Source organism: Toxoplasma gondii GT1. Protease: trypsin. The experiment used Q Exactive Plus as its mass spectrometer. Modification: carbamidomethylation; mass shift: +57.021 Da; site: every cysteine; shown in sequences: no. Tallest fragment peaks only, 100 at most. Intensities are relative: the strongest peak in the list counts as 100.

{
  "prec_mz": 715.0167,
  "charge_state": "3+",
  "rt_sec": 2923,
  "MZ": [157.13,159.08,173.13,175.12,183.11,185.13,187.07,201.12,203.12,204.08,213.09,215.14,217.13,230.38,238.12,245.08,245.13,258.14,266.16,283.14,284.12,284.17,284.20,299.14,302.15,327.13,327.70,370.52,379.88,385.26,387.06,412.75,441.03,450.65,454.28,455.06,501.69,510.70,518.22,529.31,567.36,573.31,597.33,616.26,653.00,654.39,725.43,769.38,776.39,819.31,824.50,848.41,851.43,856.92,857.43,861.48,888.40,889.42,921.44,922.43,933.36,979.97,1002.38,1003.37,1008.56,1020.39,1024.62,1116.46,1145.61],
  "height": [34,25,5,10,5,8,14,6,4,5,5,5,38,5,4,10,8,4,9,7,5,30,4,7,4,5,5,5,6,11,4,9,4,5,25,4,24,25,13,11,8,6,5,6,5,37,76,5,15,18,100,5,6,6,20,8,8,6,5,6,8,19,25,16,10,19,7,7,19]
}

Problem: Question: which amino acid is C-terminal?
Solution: K, that is, lysine.

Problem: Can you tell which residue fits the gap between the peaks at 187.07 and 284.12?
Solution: The difference is 97.05, which corresponds to proline (P), residue mass 97.05.

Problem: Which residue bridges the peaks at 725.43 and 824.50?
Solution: Delta = 99.07; match: valine (V) (residue mass 99.07).

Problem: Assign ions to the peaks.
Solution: 159.08 -> a(2), 173.13 -> internal-SI-CO, 183.11 -> internal-SI-H2O, 187.07 -> b(2), 201.12 -> internal-SI, 217.13 -> internal-PF-CO, 245.08 -> internal-ED, 245.13 -> internal-PF, 258.14 -> internal-VAS, 266.16 -> y(2)-H2O, 284.12 -> b(3), 284.17 -> y(2), 284.20 -> internal-IVA, 302.15 -> internal-PFG, 327.70 -> y(6)^2, 412.75 -> y(8)^2, 454.28 -> y(4), 567.36 -> y(5), 654.39 -> y(6), 725.43 -> y(7), 769.38 -> y(15)-NH3^2, 824.50 -> y(8), 848.41 -> y(17)-NH3^2, 856.92 -> y(17)^2

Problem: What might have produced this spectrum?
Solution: DAPFGTDGEDNSIVASLGLHK - 99%

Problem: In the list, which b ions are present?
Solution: b2 and b3.